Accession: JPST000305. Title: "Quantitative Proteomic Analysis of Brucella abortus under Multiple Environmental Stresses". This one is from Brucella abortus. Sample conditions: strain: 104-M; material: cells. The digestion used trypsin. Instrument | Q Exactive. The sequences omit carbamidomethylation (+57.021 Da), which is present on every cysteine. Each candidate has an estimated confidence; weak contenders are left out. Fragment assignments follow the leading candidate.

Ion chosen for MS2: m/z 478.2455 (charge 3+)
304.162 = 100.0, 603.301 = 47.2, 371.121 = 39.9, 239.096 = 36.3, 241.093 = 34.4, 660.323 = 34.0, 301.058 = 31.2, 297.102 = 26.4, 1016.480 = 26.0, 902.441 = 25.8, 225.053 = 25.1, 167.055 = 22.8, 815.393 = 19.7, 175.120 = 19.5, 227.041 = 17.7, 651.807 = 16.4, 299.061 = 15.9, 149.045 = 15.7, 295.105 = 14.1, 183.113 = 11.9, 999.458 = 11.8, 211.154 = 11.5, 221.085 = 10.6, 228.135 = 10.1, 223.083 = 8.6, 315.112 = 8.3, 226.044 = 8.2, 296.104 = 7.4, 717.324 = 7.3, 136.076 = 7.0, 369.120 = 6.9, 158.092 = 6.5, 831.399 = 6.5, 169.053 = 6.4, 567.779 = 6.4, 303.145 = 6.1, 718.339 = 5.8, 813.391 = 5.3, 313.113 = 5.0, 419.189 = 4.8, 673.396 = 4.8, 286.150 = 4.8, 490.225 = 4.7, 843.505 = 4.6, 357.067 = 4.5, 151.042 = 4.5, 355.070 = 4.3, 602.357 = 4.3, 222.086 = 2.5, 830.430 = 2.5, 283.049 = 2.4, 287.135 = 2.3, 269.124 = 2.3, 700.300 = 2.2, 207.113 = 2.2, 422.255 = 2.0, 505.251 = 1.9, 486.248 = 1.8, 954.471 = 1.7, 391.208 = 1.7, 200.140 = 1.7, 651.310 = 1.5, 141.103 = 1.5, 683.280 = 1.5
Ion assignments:
ion	m/z
y1 +R	175.120
y2 +E	304.162
y3 +D	419.189
y4 +A	490.225
y6 +DL	718.339
y7 +P	815.393
y8++ +R	486.248
y9++ +Y	567.779
y11++ +NA	660.323
b2 +LN	228.135
y1-NH3	158.092
y2-H2O	286.150
y2-NH3	287.135
y8-NH3	954.471
y11-H2O++	651.310
y11-NH3++	651.807
b7-NH3	813.391
a2	200.140
AYR internal	391.208
NAYR internal	505.251
imm(Y)	136.076
Call: LNAYRPDLADER
Certainty: very strong, 99%
PTMs: none; Molecular formula: C61H97N19O21; Calculated monoisotopic mass: 1431.7106 Da; Mass error: +2.8 ppm; Intensity explained: 32%; Cleavages seen: 10 of 11; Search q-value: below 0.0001; Species: Brucella abortus; Observed mass: 1431.715 Da; Residues whose order the peaks leave open: D7-L8